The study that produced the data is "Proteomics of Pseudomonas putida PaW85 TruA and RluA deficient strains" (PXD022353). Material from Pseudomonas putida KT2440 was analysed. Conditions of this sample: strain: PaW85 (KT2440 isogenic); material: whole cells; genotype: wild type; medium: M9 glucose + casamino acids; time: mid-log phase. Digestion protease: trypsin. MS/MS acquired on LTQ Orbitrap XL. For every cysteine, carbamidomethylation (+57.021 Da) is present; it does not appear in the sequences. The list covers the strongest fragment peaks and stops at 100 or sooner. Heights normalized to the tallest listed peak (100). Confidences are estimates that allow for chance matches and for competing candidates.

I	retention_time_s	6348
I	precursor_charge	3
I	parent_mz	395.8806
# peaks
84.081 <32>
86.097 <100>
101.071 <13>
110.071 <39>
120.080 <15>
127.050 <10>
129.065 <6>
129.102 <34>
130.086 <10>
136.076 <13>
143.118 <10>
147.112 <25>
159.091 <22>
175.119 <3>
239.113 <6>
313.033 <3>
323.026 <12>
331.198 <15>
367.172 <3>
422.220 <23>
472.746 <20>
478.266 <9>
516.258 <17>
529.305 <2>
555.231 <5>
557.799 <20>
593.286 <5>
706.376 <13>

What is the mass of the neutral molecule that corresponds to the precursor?
1184.620 Da [(m/z − 1.00728) × 3].

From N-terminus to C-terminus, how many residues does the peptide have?
11 residues long.

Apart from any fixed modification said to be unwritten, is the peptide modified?
Negative.

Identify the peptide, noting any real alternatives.
AGLTHIDFPSK
Reliability: 99%
Runners-up: -

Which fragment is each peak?
m/z 86.097: imm. L/I
m/z 110.071: imm. H
m/z 129.102: y1-H2O
m/z 84.081: imm. K-NH3
m/z 147.112: y1
m/z 422.220: y7++
m/z 557.799: y10++
m/z 472.746: y8++
m/z 120.080: imm. F
m/z 331.198: y3
m/z 706.376: y6
m/z 101.071: a2
m/z 130.086: y1-NH3
m/z 478.266: y4
m/z 129.065: b2
m/z 239.113: int TH
m/z 593.286: y5